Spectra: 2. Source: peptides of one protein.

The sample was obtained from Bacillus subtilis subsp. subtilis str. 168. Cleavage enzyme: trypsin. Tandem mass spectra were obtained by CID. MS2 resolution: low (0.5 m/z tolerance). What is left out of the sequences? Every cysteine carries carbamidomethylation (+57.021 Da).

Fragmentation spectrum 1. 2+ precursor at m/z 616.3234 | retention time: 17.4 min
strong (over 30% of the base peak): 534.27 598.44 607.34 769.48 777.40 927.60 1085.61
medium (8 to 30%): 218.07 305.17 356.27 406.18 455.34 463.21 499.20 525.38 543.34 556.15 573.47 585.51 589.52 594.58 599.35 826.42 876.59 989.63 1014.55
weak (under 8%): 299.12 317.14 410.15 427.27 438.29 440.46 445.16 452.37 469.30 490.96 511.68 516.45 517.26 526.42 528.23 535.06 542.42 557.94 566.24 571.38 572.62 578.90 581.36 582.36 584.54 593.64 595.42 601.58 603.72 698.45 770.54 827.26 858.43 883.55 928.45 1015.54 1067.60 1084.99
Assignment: GGQLVRSAGTSAQ - high
Fragment matches: y2+ 218.07; y3+ 305.17; b4+ 356.27; y4+ 406.18; a5+ 427.27; b5-NH3+ 438.29; y5-H2O+ 445.16; b5+ 455.34; y5+ 463.21; y6-NH3+ 517.26; y6+ 534.27; b12++ 543.34; precursor-H2O++ 607.34; b7+ 698.45; b8+ 769.48; b8+ iso1 770.54; y8+ 777.40; b9+ 826.42; b9+ iso1 827.26; y9-H2O+ 858.43; y9+ 876.59; b10+ 927.60; b10+ iso1 928.45; y10+ 989.63; b11+ 1014.55; b11+ iso1 1015.54; b12-H2O+ 1067.60; b12+ 1085.61

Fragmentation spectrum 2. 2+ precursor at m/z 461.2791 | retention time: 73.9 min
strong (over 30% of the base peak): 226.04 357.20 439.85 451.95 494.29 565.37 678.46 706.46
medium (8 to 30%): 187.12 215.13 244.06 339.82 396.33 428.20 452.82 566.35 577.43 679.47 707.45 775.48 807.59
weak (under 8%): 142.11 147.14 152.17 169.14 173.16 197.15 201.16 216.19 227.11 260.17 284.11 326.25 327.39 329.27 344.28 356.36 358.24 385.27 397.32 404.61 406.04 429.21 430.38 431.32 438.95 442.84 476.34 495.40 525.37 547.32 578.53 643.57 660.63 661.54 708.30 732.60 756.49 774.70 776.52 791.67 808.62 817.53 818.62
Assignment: [Carbamyl]-SLLAPLHK - fairly high
Fragment matches: y1+ 147.14; b2-H2O+ 226.04; b2+ 244.06; y2+ 284.11; a3+ 329.27; y6++ 339.82; b3+ 357.20; b3+ iso1 358.24; y7++ 396.33; b4+ 428.20; b4+ iso1 429.21; precursor-H2O++ 451.95; y4+ 494.29; y4+ iso1 495.40; y5-H2O+ 547.32; y5+ 565.37; y5+ iso1 566.35; y6+ 678.46; y6+ iso1 679.47; b7+ 775.48; b7+ iso1 776.52

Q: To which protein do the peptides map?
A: Large ribosomal subunit protein uL2 (rplB, P42919).

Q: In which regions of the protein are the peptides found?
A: SLLAPLHK (32-39), GGQLVRSAGTSAQ (151-163).

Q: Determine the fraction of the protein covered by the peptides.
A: A total of 21 of 277 residues (8%).